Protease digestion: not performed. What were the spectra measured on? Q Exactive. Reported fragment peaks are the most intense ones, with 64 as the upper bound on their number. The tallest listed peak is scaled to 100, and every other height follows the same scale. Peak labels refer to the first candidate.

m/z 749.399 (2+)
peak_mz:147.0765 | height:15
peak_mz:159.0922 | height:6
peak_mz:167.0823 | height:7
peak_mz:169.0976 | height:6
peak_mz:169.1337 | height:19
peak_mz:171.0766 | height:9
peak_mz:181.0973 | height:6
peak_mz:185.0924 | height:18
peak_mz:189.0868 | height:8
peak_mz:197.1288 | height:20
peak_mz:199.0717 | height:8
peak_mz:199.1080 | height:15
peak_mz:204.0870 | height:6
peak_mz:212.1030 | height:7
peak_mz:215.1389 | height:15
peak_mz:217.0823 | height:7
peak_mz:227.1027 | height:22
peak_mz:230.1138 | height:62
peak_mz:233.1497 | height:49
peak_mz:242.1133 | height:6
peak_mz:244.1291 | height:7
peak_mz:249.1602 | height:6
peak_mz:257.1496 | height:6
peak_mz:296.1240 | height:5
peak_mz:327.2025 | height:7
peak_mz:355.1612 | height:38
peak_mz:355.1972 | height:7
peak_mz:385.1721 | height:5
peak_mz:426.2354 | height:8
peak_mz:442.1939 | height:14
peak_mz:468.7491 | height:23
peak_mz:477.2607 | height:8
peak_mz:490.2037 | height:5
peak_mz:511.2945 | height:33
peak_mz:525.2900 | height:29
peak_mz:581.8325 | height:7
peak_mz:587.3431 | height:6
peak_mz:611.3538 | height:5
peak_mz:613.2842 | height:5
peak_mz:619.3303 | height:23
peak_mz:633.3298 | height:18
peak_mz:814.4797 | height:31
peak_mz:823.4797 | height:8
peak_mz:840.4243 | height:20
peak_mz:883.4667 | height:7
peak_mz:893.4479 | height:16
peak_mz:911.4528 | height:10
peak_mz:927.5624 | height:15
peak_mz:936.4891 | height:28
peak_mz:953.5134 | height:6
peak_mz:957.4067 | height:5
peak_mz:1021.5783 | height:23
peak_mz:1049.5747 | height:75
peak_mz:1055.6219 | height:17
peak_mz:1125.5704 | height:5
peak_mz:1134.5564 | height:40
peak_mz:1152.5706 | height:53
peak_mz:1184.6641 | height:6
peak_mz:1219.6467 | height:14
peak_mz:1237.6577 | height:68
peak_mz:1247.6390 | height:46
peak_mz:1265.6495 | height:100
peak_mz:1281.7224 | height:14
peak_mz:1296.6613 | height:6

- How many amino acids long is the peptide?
  14 residues.

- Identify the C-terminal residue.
  Threonine (T).

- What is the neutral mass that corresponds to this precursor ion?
  1496.783 Da = 2 × (m/z − 1.00728).

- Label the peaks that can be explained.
  y2 +IT = 233.1497; y6 = 587.3431; y8 +RA = 814.4797; y9 +I = 927.5624; y10 +Q = 1055.6219; y11 +E = 1184.6641; y12 +P = 1281.7224; b2 +ES = 217.0823; b7 = 840.4243; b8 +A = 911.4528; b11 +PSG = 1152.5706; b12 +I = 1265.6495; b12^2 = 633.3298; y2-18 = 215.1389; b2-18 = 199.0717; b3-18 = 296.1240; b8-18 = 893.4479; b11-18 = 1134.5564; b12-18 = 1247.6390; a2 = 189.0868; a8 = 883.4667; a12 = 1237.6577; int(SP-18) = 167.0823; int(AP) = 169.0976; int(SP) = 185.0924; int(PE-28) = 199.1080; int(PE) = 227.1027; int(PSG) = 242.1133; int(PEQ) = 355.1612; int(PSGI) = 355.1972; int(SPEQ) = 442.1939

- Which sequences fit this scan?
  ESPEQIRAPSGIIT
Probability: 0.99

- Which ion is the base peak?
  Peak m/z 1265.6495 -> b12: the first 12 residues (ESPEQIRAPSGI), charge 1+.

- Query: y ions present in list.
  y2, y6, y8, y9, y10, y11 and y12.

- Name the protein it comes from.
  Low-density lipoprotein receptor-related protein 12 (Lrp12, Q8BUJ9, Mus musculus), residues 49 to 62.